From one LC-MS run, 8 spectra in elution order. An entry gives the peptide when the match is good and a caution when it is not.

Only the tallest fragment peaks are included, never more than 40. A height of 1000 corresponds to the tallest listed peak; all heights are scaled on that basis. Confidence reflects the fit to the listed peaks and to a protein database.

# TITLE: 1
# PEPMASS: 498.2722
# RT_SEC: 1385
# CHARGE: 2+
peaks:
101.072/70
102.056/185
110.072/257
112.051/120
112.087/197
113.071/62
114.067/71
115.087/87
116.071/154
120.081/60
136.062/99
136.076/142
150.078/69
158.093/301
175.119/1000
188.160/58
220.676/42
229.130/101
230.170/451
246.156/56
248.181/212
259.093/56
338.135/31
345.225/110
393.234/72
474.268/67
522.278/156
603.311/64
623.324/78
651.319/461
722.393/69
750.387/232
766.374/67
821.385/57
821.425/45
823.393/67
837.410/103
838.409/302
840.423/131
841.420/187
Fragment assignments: none
Possible peptides: no confident match

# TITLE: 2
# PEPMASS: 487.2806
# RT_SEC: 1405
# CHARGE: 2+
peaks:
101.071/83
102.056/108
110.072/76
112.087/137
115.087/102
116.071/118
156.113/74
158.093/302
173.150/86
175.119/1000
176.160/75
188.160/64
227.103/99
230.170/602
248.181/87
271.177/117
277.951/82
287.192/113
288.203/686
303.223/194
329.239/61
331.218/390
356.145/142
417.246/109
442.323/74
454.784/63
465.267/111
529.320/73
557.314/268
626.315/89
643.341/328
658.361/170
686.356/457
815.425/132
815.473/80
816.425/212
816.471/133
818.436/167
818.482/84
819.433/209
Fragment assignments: none
Possible peptides: unassigned

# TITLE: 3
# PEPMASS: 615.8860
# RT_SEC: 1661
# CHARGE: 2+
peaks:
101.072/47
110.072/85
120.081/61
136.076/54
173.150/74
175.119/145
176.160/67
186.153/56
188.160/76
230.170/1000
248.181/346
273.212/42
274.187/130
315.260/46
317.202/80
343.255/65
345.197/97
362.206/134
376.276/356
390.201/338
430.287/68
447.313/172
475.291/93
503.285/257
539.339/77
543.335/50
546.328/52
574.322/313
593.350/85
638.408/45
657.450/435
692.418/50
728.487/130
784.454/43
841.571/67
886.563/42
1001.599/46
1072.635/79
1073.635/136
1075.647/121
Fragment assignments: none
Possible peptides: no reliable match

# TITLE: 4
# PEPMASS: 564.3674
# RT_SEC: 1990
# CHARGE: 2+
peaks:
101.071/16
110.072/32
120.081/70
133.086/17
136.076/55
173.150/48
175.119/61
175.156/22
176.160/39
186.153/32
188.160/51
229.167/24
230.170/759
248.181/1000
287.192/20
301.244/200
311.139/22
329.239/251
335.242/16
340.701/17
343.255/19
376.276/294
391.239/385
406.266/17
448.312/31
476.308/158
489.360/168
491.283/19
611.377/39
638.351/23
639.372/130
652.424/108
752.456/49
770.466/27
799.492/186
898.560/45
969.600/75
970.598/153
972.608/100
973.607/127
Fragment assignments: none
Possible peptides: unidentified

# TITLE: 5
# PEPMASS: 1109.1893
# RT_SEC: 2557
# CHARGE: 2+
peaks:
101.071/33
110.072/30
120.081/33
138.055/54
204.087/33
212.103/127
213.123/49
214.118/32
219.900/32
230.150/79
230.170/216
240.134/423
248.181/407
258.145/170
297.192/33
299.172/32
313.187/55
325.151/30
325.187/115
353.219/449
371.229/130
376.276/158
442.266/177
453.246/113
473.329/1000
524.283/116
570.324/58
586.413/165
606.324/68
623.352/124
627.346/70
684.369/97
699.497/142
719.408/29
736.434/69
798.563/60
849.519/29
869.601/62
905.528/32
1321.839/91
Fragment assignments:
  376.28 y1
  473.33 y2
  586.41 y3
  699.50 y4
  798.56 y5
  230.17 whole tag
Possible peptides: {"(tmt)-MDAPRLPVRPGVLLPK(tmt)": 0.85, "another sequence or form": 0.15}
Modifications: a TMT 6/10/11-plex tag on the N-terminus and a TMT 6/10/11-plex tag on K16
Calculated mass: 2216.3597 Da
Backbone bonds with an ion: 5 of 15
Taxon: Homo sapiens

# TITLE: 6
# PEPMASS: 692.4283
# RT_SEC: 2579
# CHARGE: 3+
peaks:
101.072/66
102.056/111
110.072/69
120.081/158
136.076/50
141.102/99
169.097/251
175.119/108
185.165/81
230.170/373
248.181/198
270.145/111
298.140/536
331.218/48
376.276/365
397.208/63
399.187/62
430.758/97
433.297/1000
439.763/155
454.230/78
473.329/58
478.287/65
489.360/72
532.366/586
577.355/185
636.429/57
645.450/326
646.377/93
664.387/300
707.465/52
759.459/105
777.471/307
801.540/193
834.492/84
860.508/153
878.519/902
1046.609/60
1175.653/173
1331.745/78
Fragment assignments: none
Possible peptides: unidentified

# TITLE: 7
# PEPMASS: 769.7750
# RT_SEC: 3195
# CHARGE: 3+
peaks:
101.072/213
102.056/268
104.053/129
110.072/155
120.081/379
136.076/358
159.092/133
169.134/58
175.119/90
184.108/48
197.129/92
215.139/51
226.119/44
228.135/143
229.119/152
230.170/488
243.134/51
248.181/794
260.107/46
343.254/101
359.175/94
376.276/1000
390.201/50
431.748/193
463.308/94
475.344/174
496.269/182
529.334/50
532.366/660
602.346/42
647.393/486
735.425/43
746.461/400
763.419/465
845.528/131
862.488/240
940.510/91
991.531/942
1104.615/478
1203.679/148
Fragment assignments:
  376.28 y1
  475.34 y2
  532.37 y3
  647.39 y4
  746.46 y5
  845.53 y6
  343.25 b1
  763.42 b5
  862.49 b6
  991.53 b7
  1104.62 b8
  1203.68 b9
  529.33 b3-H2O
  735.43 a5
  215.14 int(EL-CO)
  228.14 int(VQ)
  229.12 int(EV)
  243.13 int(EL)
  260.11 int(QM)
  359.18 int(VQM)
  101.07 immonium Q
  102.06 immonium E
  104.05 immonium M
  120.08 immonium F
  230.17 whole tag
Possible peptides: {"(tmt)-LGFSEVELVQMVVDGVK(tmt)": 0.99}
Modifications: a TMT 6/10/11-plex tag on the N-terminus and a TMT 6/10/11-plex tag on K17
Calculated mass: 2306.2962 Da
Backbone bonds with an ion: 12 of 16
Taxon: Homo sapiens

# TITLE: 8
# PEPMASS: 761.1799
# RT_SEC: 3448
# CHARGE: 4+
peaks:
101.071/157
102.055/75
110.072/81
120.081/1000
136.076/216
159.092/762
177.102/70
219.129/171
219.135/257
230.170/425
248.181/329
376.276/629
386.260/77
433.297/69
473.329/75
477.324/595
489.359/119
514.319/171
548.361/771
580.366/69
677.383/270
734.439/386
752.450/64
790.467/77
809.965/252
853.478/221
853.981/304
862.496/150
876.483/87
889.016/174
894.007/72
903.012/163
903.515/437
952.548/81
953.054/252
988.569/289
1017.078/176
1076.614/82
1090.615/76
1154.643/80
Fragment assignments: none
Possible peptides: unassigned

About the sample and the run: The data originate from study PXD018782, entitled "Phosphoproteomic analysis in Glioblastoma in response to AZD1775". This one is from Homo sapiens. Enzyme used for proteolysis: trypsin. Acquired with HCD fragmentation.